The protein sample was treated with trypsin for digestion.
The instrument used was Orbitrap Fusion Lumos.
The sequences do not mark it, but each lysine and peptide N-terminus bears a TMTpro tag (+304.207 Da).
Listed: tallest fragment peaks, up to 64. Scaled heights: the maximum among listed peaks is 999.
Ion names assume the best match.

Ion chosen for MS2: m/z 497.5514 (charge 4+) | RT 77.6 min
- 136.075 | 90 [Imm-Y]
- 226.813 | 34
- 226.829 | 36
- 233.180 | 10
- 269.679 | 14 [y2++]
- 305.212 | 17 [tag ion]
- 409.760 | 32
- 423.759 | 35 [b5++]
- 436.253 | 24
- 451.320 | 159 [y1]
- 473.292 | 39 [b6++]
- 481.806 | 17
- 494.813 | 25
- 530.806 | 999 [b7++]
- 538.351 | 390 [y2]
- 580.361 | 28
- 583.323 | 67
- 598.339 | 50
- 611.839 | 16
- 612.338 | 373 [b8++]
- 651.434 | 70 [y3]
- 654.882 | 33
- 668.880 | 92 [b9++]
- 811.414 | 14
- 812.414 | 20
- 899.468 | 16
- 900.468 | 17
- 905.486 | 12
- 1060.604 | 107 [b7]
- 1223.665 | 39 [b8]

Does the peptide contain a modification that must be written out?
No modifications to list.

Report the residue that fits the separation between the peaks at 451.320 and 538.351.
The distance between the peaks is 87.031, which fits the residue mass of serine (S), 87.032.

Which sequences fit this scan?
  RAQSVVDYLISK	0.99

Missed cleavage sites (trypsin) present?
Yes, 1; the enzyme did not cut after R1.

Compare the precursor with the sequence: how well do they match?
A theoretical m/z of 497.5513 puts the error at +0.3 ppm.

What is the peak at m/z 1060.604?
The ion at m/z 1060.604 is b7, corresponding to the first 7 residues (RAQSVVD), charge 1+.

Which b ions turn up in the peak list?
b5, b6, b7, b8 and b9.